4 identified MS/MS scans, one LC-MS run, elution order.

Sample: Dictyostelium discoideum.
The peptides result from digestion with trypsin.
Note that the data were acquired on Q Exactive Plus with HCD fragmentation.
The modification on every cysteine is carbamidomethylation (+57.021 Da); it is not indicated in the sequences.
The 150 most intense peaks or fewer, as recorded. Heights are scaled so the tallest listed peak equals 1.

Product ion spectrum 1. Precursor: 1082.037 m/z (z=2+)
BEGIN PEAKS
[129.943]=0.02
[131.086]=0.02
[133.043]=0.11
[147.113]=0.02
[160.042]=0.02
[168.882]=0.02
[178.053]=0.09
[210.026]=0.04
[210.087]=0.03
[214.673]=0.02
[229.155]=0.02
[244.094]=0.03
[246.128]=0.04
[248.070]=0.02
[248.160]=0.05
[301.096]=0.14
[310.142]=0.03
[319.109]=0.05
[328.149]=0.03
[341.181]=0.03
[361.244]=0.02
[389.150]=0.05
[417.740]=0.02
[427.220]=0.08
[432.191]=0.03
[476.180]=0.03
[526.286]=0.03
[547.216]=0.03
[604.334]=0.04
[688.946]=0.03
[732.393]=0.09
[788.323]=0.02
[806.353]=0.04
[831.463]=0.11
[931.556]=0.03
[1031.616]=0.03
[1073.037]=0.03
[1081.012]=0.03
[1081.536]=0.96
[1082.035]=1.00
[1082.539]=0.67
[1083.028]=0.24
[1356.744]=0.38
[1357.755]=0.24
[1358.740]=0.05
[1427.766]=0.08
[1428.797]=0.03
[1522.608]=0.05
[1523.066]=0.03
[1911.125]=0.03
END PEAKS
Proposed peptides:
#1 ASCIDSTAPTEVVVQNEITK picked at isotope +1 (0.99)
Elemental formula: C90H152N24O35S; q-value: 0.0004
Interpreted peaks:
| m/z | ion |
|---|---|
| 133.043 | immonium C(cam) |
| 147.113 | y1 |
| 244.094 | int. NE |
| 248.070 | int. SC |
| 248.160 | y2 |
| 301.096 | b3-H2O |
| 310.142 | int. PTE-H2O |
| 319.109 | b3 |
| 328.149 | int. PTE |
| 361.244 | y3 |
| 389.150 | int. CID |
| 427.220 | int. PTEV |
| 432.191 | b4 |
| 476.180 | int. SCID |
| 526.286 | int. PTEVV |
| 547.216 | b5 |
| 604.334 | y5 |
| 732.393 | y6 |
| 788.323 | b8-H2O |
| 831.463 | y7 |
| 1073.037 | prec-NH3(2+) |
| 1081.536 | prec(2+) |
| 1082.035 | prec(2+) 13C |
| 1082.539 | prec(2+) 13C2 |
| 1356.744 | y12 |
| 1357.755 | y12 13C |
| 1427.766 | y13 |

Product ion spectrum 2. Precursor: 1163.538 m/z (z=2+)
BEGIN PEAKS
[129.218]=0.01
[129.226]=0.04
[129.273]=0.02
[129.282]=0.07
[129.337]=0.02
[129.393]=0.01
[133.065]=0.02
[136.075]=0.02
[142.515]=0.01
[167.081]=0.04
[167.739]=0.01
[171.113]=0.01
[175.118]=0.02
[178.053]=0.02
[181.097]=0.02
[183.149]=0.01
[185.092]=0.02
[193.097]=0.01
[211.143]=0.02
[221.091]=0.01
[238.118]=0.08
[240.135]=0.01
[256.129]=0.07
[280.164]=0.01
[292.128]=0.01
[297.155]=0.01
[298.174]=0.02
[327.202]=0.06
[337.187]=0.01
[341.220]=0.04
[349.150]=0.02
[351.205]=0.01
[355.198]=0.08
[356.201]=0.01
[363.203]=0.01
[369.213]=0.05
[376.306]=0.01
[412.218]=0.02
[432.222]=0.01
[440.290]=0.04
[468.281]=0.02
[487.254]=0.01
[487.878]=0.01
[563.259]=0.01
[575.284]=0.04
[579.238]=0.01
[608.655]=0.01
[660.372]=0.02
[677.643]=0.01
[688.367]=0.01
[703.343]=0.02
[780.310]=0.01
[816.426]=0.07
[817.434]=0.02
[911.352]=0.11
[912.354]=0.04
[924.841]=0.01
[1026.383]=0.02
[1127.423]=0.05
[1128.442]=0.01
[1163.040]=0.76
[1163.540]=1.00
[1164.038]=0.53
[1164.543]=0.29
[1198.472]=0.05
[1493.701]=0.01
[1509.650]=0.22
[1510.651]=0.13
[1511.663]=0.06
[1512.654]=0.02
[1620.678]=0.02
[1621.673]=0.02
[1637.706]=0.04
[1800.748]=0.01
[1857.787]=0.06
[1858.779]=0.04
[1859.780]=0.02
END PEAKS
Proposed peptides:
#1 IPSAVGYQPTLATDMGCMQER picked at isotope +1 (0.99)
Elemental formula: C97H157N27O33S3; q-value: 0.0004
Interpreted peaks:
| m/z | ion |
|---|---|
| 136.075 | immonium Y |
| 167.081 | int. PS-H2O |
| 171.113 | int. AV |
| 175.118 | y1 |
| 183.149 | a2 |
| 185.092 | int. PS |
| 193.097 | int. GY-CO |
| 211.143 | b2 |
| 221.091 | int. GY |
| 238.118 | int. PSA-H2O |
| 256.129 | int. PSA |
| 280.164 | b3-H2O |
| 292.128 | int. YQ |
| 298.174 | b3 |
| 341.220 | a4 |
| 349.150 | int. GYQ |
| 351.205 | b4-H2O |
| 355.198 | int. PSAV |
| 356.201 | int. PSAV 13C |
| 369.213 | b4 |
| 412.218 | int. PSAVG |
| 432.222 | y3 |
| 468.281 | b5 |
| 563.259 | y4 |
| 575.284 | int. PSAVGY |
| 660.372 | a7 |
| 688.367 | b7 |
| 780.310 | y6 |
| 816.426 | b8 |
| 817.434 | b8 13C |
| 911.352 | y7 |
| 912.354 | y7 13C |
| 1026.383 | y8 |
| 1127.423 | y9 |
| 1163.040 | prec(2+) |
| 1163.540 | prec(2+) 13C |
| 1164.038 | prec(2+) 13C2 |
| 1164.543 | prec(2+) 13C3 |
| 1198.472 | y10 |
| 1509.650 | y13 |
| 1510.651 | y13 13C |
| 1511.663 | y13 13C2 |
| 1512.654 | y13 13C3 |
| 1620.678 | y14-NH3 |
| 1621.673 | y14-NH3 13C |
| 1637.706 | y14 |
| 1800.748 | y15 |
| 1857.787 | y16 |
| 1858.779 | y16 13C |
| 1859.780 | y16 13C2 |

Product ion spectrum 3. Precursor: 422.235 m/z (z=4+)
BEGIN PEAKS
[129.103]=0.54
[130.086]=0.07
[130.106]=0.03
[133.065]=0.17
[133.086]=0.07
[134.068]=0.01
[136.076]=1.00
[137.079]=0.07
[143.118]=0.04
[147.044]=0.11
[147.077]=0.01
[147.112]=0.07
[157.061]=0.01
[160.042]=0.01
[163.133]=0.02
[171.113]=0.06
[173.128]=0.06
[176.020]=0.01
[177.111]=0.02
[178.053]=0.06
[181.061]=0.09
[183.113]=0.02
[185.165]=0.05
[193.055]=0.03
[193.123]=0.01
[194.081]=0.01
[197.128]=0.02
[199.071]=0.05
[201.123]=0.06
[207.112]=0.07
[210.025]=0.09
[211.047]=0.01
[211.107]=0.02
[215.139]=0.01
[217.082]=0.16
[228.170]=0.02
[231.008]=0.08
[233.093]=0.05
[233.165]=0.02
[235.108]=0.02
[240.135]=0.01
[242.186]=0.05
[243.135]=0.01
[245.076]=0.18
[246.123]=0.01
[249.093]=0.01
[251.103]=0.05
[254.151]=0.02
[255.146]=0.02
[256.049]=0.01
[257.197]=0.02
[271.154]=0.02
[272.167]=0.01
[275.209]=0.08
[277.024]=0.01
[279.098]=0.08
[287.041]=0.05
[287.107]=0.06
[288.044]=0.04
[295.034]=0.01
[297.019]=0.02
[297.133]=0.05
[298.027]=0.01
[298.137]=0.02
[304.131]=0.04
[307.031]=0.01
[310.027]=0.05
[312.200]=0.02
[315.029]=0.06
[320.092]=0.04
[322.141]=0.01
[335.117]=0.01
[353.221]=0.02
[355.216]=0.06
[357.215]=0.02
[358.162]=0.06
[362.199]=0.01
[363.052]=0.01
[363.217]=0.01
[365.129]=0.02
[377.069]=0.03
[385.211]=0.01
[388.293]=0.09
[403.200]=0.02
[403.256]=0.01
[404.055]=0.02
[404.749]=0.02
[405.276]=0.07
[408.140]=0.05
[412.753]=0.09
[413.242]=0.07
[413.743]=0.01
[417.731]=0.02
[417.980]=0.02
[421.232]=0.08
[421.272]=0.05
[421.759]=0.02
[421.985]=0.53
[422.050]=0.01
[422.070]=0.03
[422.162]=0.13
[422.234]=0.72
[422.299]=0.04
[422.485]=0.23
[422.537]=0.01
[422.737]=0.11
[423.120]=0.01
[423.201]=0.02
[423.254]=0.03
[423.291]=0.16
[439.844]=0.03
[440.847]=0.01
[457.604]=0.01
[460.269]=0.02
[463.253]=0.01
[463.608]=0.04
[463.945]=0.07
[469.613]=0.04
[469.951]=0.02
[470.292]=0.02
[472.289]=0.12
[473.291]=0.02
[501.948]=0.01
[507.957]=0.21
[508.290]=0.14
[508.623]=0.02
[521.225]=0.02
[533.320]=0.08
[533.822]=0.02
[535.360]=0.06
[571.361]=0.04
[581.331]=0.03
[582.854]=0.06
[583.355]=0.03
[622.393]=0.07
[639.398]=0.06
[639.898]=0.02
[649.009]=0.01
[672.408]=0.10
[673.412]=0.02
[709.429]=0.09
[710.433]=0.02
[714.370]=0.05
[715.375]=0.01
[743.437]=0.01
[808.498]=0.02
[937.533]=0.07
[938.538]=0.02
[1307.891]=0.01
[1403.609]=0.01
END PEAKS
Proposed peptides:
#1 YDEIVKEVSSFIKK picked at isotope +1 (0.99)
Elemental formula: C78H125N17O24; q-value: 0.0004
Interpreted peaks:
| m/z | ion |
|---|---|
| 129.103 | y1-H2O |
| 130.086 | y1-NH3 |
| 130.106 | y1-H2O 13C |
| 136.076 | immonium Y |
| 137.079 | immonium Y 13C |
| 147.112 | y1 |
| 251.103 | a2 |
| 257.197 | y2-H2O |
| 275.209 | y2 |
| 279.098 | b2 |
| 304.131 | int. SSF-H2O |
| 322.141 | int. SSF |
| 355.216 | y6(2+) |
| 357.215 | int. VKE |
| 358.162 | int. DEI |
| 388.293 | y3 |
| 404.749 | y7(2+) |
| 408.140 | b3 |
| 417.731 | prec-NH3(4+) |
| 417.980 | prec-NH3(4+) 13C |
| 421.985 | prec(4+) |
| 460.269 | y8-H2O(2+) |
| 469.613 | y12(3+) |
| 469.951 | y12(3+) 13C |
| 507.957 | y13(3+) |
| 508.290 | y13(3+) 13C |
| 508.623 | y13(3+) 13C2 |
| 521.225 | b4 |
| 533.320 | y9(2+) |
| 533.822 | y9(2+) 13C |
| 535.360 | y4 |
| 582.854 | y10(2+) |
| 583.355 | y10(2+) 13C |
| 622.393 | y5 |
| 639.398 | y11(2+) |
| 639.898 | y11(2+) 13C |
| 709.429 | y6 |
| 710.433 | y6 13C |
| 808.498 | y7 |
| 937.533 | y8 |
| 938.538 | y8 13C |

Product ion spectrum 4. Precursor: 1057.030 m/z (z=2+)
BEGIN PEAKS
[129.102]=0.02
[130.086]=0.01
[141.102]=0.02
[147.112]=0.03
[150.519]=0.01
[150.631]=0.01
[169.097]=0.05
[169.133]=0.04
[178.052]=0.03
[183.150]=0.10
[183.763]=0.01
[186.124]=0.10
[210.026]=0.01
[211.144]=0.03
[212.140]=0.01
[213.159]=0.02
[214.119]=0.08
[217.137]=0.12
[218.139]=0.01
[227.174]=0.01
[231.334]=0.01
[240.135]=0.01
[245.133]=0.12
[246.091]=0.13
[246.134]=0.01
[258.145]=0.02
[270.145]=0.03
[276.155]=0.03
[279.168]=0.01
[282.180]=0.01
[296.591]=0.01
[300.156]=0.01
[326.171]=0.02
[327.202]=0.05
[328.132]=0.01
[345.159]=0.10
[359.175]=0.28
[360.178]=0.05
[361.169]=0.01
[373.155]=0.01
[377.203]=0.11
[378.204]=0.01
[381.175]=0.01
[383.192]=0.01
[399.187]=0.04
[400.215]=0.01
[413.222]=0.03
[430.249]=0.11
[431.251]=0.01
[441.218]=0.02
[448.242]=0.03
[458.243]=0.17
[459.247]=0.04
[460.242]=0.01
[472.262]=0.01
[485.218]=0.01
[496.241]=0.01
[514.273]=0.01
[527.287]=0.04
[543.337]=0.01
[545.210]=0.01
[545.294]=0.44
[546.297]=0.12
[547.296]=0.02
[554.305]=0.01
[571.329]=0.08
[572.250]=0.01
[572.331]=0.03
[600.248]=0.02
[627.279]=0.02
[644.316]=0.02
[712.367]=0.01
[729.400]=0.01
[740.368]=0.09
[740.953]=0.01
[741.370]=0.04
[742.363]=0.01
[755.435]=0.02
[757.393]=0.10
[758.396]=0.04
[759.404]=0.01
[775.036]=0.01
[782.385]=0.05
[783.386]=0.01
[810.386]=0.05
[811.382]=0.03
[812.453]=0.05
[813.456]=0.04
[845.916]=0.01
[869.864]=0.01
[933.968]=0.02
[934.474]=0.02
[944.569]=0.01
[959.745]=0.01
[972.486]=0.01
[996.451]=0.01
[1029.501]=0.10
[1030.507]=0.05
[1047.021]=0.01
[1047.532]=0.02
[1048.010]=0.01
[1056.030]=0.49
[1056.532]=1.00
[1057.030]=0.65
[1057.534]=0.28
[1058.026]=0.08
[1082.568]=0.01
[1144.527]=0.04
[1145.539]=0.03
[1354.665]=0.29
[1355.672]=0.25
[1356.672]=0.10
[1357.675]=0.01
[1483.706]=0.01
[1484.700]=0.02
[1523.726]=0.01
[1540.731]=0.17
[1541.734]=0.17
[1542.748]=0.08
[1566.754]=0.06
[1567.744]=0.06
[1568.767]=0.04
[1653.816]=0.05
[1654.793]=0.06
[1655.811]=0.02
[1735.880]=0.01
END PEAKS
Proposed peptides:
#1 IMNVIGEPIDGCGPIPATEK picked at isotope +2 (0.99)
Elemental formula: C91H151N23O30S2; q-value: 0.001
Interpreted peaks:
| m/z | ion |
|---|---|
| 129.102 | y1-H2O |
| 130.086 | y1-NH3 |
| 141.102 | int. PA-CO |
| 147.112 | y1 |
| 169.097 | int. PA |
| 183.150 | int. PI-CO |
| 186.124 | int. NV-CO |
| 211.144 | int. PI |
| 213.159 | int. VI |
| 214.119 | int. NV |
| 217.137 | a2 |
| 218.139 | a2 13C |
| 245.133 | b2 |
| 246.091 | int. MN |
| 246.134 | b2 13C |
| 258.145 | y2-H2O |
| 270.145 | int. PAT |
| 276.155 | y2 |
| 282.180 | int. IPA |
| 300.156 | int. IGE |
| 326.171 | int. PID |
| 327.202 | int. NVI |
| 345.159 | int. MNV |
| 359.175 | b3 |
| 360.178 | b3 13C |
| 377.203 | y3 |
| 378.204 | y3 13C |
| 383.192 | int. PIDG |
| 399.187 | int. PATE |
| 430.249 | a4 |
| 431.251 | a4 13C |
| 441.218 | b4-NH3 |
| 448.242 | y4 |
| 458.243 | b4 |
| 459.247 | b4 13C |
| 527.287 | y5-H2O |
| 543.337 | a5 |
| 545.294 | y5 |
| 546.297 | y5 13C |
| 547.296 | y5 13C2 |
| 554.305 | b5-NH3 |
| 571.329 | b5 |
| 572.331 | b5 13C |
| 600.248 | int. PIDGCG |
| 729.400 | a7 |
| 740.368 | b7-NH3 |
| 741.370 | b7-NH3 13C |
| 742.363 | y14(2+) |
| 755.435 | y7 |
| 757.393 | b7 |
| 758.396 | b7 13C |
| 759.404 | b7 13C2 |
| 812.453 | y8 |
| 813.456 | y8 13C |
| 933.968 | y18(2+) |
| 934.474 | y18(2+) 13C |
| 972.486 | y9 |
| 1029.501 | y10 |
| 1030.507 | y10 13C |
| 1047.021 | prec-H2O(2+) |
| 1056.030 | prec(2+) |
| 1056.532 | prec(2+) 13C |
| 1057.030 | prec(2+) 13C2 |
| 1057.534 | prec(2+) 13C3 |
| 1082.568 | b10 |
| 1144.527 | y11 |
| 1145.539 | y11 13C |
| 1354.665 | y13 |
| 1355.672 | y13 13C |
| 1356.672 | y13 13C2 |
| 1357.675 | y13 13C3 |
| 1483.706 | y14 |
| 1484.700 | y14 13C |
| 1540.731 | y15 |
| 1541.734 | y15 13C |
| 1542.748 | y15 13C2 |
| 1566.754 | b15 |
| 1653.816 | y16 |
| 1735.880 | y17-NH3 |